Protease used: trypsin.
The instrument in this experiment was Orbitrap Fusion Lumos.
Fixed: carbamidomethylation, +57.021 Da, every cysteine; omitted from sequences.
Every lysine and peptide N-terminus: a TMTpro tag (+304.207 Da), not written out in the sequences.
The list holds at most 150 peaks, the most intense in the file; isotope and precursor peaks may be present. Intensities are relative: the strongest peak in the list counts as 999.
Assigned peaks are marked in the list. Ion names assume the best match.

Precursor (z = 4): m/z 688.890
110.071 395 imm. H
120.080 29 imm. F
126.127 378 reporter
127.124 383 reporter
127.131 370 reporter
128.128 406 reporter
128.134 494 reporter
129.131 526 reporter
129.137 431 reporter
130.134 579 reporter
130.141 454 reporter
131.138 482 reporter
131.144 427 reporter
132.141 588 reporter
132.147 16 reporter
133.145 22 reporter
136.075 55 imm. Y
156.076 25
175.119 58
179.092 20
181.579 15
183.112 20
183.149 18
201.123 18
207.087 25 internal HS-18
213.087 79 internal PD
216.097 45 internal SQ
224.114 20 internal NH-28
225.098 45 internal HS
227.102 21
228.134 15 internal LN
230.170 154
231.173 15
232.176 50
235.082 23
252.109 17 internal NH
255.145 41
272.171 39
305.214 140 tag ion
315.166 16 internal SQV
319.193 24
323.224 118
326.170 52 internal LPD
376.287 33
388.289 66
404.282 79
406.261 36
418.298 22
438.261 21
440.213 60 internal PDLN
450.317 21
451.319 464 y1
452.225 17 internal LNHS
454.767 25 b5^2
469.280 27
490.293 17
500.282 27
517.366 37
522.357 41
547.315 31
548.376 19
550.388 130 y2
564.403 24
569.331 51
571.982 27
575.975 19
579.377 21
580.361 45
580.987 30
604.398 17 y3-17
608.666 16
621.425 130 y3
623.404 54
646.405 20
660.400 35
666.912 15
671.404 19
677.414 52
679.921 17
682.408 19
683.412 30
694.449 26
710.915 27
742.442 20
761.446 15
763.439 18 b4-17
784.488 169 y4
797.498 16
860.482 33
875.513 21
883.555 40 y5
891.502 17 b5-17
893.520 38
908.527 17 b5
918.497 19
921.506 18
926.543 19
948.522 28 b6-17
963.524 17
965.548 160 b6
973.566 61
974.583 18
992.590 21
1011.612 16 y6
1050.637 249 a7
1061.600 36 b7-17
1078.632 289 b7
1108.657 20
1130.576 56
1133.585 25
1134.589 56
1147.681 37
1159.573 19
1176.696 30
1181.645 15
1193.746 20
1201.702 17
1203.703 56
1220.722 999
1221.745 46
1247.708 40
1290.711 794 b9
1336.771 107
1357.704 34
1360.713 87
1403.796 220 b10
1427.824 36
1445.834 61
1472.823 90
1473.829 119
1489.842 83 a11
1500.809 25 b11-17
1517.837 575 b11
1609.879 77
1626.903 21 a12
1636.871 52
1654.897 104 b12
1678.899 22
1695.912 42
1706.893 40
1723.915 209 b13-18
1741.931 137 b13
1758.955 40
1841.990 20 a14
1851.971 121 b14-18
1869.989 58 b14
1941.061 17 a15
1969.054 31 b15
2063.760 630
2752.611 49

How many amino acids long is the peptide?
Length: 19 residues.

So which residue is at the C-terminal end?
K, lysine.

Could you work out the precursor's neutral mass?
Result 2751.531 Da; calc: (m/z − 1.00728) × 4.

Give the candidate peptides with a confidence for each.
1) RFTAQGLPDLNHSQVYAVK, probability 99%

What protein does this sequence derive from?
Regulator of nonsense transcripts 1 (Upf1, Q9EPU0), residues 468 to 486.

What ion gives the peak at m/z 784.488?
m/z: 784.488 | Ion: y4 | Description: the last 4 residues (YAVK), charge 1+